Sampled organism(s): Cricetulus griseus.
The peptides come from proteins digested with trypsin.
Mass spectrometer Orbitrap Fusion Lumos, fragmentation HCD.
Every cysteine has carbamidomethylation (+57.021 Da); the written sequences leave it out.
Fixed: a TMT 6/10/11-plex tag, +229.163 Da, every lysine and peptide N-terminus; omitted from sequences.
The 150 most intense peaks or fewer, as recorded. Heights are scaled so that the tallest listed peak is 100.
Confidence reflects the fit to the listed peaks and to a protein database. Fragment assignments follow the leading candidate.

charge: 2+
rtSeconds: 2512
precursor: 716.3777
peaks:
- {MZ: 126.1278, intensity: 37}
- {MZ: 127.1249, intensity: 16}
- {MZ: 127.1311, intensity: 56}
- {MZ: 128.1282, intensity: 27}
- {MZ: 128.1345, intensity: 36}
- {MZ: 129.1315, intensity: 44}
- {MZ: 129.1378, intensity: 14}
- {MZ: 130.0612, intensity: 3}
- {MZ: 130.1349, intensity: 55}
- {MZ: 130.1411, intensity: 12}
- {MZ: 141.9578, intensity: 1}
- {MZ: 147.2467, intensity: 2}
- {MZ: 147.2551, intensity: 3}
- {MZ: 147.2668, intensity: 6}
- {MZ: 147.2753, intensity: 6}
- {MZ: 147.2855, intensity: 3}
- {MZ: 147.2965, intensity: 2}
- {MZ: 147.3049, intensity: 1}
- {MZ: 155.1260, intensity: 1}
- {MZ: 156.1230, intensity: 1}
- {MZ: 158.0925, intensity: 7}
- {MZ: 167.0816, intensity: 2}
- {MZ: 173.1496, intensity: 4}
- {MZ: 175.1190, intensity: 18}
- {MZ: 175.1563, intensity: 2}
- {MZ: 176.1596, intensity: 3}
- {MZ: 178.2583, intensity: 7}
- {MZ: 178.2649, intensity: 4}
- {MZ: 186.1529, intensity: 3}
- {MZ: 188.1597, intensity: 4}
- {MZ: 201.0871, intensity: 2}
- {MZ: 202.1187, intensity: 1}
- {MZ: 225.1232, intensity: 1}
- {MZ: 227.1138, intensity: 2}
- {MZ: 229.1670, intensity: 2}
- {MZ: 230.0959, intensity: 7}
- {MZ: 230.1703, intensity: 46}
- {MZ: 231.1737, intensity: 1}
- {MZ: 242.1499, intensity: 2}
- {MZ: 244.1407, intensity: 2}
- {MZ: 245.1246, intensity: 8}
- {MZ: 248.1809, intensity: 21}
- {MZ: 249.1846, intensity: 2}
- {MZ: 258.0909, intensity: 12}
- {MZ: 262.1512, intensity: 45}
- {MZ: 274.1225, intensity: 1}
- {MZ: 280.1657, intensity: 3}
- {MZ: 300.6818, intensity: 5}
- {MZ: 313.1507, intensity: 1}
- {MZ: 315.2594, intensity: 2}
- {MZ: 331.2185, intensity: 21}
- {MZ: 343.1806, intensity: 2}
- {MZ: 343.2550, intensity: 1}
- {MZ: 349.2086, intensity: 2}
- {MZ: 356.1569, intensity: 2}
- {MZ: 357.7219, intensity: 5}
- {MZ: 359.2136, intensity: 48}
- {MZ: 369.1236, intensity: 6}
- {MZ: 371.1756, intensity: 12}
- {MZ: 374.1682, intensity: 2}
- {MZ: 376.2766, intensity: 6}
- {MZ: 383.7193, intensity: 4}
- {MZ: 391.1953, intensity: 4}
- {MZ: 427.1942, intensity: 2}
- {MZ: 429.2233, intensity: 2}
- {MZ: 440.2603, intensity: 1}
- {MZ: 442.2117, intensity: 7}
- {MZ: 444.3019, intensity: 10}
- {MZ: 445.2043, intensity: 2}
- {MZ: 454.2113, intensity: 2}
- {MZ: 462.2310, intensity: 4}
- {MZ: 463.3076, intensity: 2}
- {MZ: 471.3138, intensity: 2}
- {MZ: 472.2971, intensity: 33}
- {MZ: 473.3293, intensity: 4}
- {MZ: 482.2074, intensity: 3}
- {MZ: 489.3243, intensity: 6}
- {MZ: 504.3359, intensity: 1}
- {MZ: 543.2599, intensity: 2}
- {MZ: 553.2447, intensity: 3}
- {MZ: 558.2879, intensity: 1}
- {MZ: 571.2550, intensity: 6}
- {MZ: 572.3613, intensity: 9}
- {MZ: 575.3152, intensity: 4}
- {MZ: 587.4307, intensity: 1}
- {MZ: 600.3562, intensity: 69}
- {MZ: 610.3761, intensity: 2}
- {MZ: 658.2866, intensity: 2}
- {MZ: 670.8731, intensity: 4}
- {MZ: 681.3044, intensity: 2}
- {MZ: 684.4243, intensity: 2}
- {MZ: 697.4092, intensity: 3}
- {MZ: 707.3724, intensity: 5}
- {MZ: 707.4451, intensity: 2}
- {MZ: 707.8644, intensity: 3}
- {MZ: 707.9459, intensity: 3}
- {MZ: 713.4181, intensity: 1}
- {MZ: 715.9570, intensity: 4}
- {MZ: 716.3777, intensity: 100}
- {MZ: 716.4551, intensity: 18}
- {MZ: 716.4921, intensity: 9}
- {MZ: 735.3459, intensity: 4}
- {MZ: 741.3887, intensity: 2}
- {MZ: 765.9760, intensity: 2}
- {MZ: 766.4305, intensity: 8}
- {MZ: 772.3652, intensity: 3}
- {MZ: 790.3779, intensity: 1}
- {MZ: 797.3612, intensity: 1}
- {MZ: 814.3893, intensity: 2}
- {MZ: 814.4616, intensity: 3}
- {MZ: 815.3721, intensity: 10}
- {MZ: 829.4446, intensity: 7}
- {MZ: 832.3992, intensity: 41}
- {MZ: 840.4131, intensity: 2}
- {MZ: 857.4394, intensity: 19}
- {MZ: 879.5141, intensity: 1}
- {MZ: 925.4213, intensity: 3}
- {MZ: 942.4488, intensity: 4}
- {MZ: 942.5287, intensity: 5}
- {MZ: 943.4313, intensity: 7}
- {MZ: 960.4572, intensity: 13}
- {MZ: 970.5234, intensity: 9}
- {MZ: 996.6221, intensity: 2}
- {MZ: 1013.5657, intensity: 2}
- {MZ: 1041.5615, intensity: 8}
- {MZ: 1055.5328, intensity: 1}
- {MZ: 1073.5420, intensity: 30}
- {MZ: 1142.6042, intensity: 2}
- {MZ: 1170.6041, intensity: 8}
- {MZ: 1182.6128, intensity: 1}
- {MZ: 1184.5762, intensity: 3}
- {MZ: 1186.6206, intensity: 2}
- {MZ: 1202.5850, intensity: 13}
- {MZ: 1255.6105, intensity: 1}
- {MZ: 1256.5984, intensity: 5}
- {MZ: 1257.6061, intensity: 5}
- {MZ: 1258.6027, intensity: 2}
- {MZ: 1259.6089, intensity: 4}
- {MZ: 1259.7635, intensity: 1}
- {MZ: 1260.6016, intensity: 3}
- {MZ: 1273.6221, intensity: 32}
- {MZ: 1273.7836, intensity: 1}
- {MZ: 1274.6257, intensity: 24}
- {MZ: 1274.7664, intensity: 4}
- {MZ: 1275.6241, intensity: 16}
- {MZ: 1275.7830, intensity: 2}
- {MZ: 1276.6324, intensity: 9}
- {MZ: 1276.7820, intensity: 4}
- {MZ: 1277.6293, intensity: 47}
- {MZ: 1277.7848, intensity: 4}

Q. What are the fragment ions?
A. 126.1278 is reporter ion | 127.1249 is reporter ion | 127.1311 is reporter ion | 128.1282 is reporter ion | 128.1345 is reporter ion | 129.1315 is reporter ion | 129.1378 is reporter ion | 130.1349 is reporter ion | 130.1411 is reporter ion | 158.0925 is y1-NH3 | 175.1190 is y1 | 201.0871 is AE internal | 230.0959 is PC-CO internal | 230.1703 is intact tag | 231.1737 is intact tag isotope | 242.1499 is IQ internal | 244.1407 is y2-H2O | 245.1246 is y2-NH3 | 258.0909 is PC internal | 262.1512 is y2 | 274.1225 is CL internal | 331.2185 is a1 | 359.2136 is b1 | 371.1756 is PCL internal | 374.1682 is y3-NH3 | 391.1953 is y3 | 442.2117 is PCLA internal | 444.3019 is a2 | 445.2043 is y4-NH3 | 462.2310 is y4 | 472.2971 is b2 | 558.2879 is y5-NH3 | 571.2550 is PCLAE internal | 572.3613 is a3 | 575.3152 is y5 | 600.3562 is b3 | 658.2866 is PCLAES internal | 697.4092 is b4 | 707.3724 is p-H2O++ | 707.8644 is p-NH3++ | 716.3777 is p++ | 735.3459 is y6 | 814.3893 is y7-H2O | 815.3721 is y7-NH3 | 829.4446 is a5 | 832.3992 is y7 | 840.4131 is b5-NH3 | 857.4394 is b5 | 942.4488 is y8-H2O | 942.5287 is a6 | 943.4313 is y8-NH3 | 960.4572 is y8 | 970.5234 is b6 | 1013.5657 is a7 | 1041.5615 is b7 | 1055.5328 is y9-H2O | 1073.5420 is y9 | 1142.6042 is a8 | 1170.6041 is b8

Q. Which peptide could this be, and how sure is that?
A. EIQPCLAESR
Reliability: 99%

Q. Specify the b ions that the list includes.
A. b1, b2, b3, b4, b5, b6, b7 and b8.

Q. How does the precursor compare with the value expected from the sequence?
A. Error in ppm: +1.3 (calculated m/z 716.3768).

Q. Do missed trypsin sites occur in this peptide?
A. Missed sites: 0.

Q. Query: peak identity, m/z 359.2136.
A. The peak at m/z 359.2136 belongs to b1, i.e. the first residue (E), charge 1+.